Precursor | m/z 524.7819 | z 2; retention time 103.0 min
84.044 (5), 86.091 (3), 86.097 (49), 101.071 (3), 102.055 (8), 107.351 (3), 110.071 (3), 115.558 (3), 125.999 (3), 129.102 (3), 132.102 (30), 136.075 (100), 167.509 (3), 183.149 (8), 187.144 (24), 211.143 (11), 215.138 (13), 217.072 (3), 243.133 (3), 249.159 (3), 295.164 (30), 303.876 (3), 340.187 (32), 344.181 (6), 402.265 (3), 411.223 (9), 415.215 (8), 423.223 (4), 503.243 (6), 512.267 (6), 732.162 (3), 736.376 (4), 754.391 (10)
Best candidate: TLEAPLEYI
Match probability: 99%
Chemical formula: C49H77N9O16; Precursor mass error: +0.4 ppm; Backbone bonds with an ion: 6 of 8; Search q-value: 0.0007; Precursor neutral mass: 1047.549 Da; Residues the ladder does not order: T1-L2, L6-E7
Ions assigned:
ion	m/z
imm. Y	136.075
imm. L/I	86.097
int. PLE	340.187
y_1	132.102
y_2	295.164
a_2	187.144
b_2	215.138
int. PL	211.143
b_7	754.391
int. LEAP	411.223
int. PL-CO	183.149
imm. E	102.055
b_4	415.215
b_5	512.267
b_3	344.181
imm. E-H2O	84.044
b_7-H2O	736.376
int. LE	243.133

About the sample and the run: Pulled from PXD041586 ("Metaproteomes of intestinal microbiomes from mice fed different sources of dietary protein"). Digestion enzyme: trypsin. Instrument: Q Exactive HF; fragmentation: HCD.